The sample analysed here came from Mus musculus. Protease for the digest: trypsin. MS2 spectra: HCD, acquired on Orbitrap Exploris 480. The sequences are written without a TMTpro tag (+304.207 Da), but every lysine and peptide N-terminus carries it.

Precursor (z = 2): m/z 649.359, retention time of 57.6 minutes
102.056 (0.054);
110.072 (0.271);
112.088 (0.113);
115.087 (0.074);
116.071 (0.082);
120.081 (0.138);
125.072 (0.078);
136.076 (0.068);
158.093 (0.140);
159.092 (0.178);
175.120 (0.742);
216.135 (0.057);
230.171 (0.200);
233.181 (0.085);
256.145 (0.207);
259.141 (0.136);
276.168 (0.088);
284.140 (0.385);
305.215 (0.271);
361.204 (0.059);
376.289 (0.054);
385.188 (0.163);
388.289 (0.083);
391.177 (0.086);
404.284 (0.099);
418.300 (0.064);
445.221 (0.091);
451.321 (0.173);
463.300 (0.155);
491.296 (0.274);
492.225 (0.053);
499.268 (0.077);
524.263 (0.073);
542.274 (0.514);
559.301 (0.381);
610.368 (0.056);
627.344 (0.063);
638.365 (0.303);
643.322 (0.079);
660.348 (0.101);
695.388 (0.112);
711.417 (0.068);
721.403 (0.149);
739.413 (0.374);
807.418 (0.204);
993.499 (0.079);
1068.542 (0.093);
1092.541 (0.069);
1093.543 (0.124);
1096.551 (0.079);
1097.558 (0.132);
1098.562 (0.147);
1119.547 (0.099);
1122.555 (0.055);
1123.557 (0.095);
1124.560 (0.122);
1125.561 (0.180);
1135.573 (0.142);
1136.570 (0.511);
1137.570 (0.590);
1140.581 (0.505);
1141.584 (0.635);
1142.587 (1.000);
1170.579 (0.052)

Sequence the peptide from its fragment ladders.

Precursor record: m/z 649.359 | charge 2+ | neutral mass 1296.703 Da.

y series, read from the C-terminus, starting from water plus a proton (19.018):
y1 175.120: +156.102 = R
y2 276.168: +101.048 = T
y4 559.301: +283.133 = a gap that may be P + W (this step gives no order)
y5 660.348: +101.047 = T
y6 807.418: +147.070 = F
Subtract the last y ion from the whole peptide (MH+): 490.29 = W with the terminal +304.21

Stepping through the b ions from the N-terminus, beginning from a proton (1.007):
b1 491.296: +490.289 = W with the terminal +304.21
b2 638.365: +147.069 = F
b3 739.413: +101.048 = T

So far the sequence reads WFT(283.133 Da)TR, with masses in place of the unread parts.

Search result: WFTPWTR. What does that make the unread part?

The gap of 283.133 is PW, calculated 283.132.
Calculated mass 1296.694 Da; observed 1296.703 Da.

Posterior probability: 0.99
Marked peaks:
  175.12 y1
  276.17 y2
  559.30 y4
  660.35 y5
  807.42 y6
  491.30 b1
  638.37 b2
  739.41 b3
  158.09 y1-NH3
  259.14 y2-NH3
  445.22 y3-NH3
  542.27 y4-NH3
  643.32 y5-NH3
  721.40 b3-H2O
  463.30 a1
  610.37 a2
  711.42 a3
  385.19 int(TPW)
  112.09 immonium R-NH3
  120.08 immonium F
  159.09 immonium W
  305.22 whole tag